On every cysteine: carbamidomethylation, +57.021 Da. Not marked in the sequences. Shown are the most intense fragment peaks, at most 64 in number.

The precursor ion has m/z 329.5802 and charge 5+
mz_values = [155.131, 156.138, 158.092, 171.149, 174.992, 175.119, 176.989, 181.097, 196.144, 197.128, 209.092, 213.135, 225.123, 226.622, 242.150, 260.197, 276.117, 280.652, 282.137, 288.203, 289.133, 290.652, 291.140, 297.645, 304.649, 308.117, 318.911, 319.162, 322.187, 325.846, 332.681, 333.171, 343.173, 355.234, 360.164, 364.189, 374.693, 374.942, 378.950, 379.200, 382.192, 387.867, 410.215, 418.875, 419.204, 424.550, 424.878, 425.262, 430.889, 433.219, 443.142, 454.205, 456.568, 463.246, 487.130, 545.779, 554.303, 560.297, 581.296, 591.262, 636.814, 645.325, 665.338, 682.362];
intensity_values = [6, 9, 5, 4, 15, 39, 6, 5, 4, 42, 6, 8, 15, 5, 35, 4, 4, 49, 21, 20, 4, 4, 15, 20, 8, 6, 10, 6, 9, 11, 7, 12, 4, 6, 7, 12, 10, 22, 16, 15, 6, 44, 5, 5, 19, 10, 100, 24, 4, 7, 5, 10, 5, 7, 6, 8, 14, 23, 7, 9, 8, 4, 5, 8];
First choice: LQLQADRHQEHIR
How sure: confident
Chemical formula: C69H114N26O21
Calculated monoisotopic mass: 1642.8652 Da
Error: -0.3 ppm
Explained intensity: 35%
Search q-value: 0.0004
Species: Homo sapiens
Order not fixed by the main ion series: L1-Q2
Annotation:
m/z 387.867: y9^3
m/z 175.119: y1
m/z 242.150: b2
m/z 425.262: y3
m/z 288.203: y2
m/z 225.123: b2-NH3
m/z 554.303: y4
m/z 333.171: y5-NH3^2
m/z 364.189: y8^3
m/z 325.846: y7^3
m/z 545.779: y8^2
m/z 636.814: y10-NH3^2
m/z 682.362: y5
m/z 213.135: y3^2
m/z 581.296: y9^2
m/z 332.681: y5-H2O^2
m/z 355.234: b3
m/z 410.215: y6^2
m/z 158.092: y1-NH3
m/z 665.338: y5-NH3
m/z 343.173: internal-ADR
m/z 645.325: y10^2

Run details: Sampled organism(s): Homo sapiens. The peptides result from digestion with trypsin. The data come from Orbitrap Exploris 480. Where isotope peaks gave a fragment's charge, it was converted to its singly charged m/z.